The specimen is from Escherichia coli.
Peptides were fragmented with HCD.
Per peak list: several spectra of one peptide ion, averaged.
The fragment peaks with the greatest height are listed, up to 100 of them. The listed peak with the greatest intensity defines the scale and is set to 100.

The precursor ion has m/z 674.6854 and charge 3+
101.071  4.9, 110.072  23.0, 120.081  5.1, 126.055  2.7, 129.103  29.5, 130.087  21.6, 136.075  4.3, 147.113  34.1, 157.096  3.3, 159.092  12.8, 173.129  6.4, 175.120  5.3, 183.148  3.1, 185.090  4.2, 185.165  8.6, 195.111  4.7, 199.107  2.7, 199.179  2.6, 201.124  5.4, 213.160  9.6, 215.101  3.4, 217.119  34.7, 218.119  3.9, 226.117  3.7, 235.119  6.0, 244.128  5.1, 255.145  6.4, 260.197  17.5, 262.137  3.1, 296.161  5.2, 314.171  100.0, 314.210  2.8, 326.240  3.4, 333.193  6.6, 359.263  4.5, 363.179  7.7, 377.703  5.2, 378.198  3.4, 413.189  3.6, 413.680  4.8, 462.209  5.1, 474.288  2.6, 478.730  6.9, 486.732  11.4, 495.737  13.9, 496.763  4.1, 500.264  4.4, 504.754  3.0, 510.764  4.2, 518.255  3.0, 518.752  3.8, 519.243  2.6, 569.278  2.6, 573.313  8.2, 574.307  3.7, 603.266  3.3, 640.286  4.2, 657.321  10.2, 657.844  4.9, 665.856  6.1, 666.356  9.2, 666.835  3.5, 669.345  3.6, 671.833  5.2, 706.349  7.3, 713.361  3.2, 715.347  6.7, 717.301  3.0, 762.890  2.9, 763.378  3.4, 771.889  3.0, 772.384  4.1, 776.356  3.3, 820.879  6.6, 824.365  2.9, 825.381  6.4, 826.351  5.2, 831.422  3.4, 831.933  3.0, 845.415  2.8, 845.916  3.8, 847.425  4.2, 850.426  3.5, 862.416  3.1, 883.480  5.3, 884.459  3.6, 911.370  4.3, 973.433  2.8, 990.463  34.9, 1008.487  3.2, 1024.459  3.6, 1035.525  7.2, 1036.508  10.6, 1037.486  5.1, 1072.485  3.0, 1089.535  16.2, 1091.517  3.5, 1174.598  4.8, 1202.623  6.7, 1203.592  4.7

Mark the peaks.
immonium H (110.072), immonium F (120.081), y1-H2O (129.103), y1-NH3 (130.087), y1 (147.113), immonium W (159.092), a2 (173.129), b2 (201.124), b3 (314.210), y2 (333.193), b10(2+) (510.764), b13(2+) (671.833), b14-H2O(2+) (706.349), b14(2+) (715.347), b15-H2O(2+) (762.890), b15-NH3(2+) (763.378), b15(2+) (771.889), b15(2+) M+1 (772.384), b16(2+) (845.415), y15-H2O(2+) (845.916), b9 (883.480)

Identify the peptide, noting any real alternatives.
TVLRNNAGGHANHSLFWK - 0.99

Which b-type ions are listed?
b2, b3, b9, b10, b13, b14, b15 and b16.

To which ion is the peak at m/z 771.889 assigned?
m/z 771.889, ion b15(2+), the first 15 residues (TVLRNNAGGHANHSL), charge 2+.

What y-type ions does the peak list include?
y1 and y2.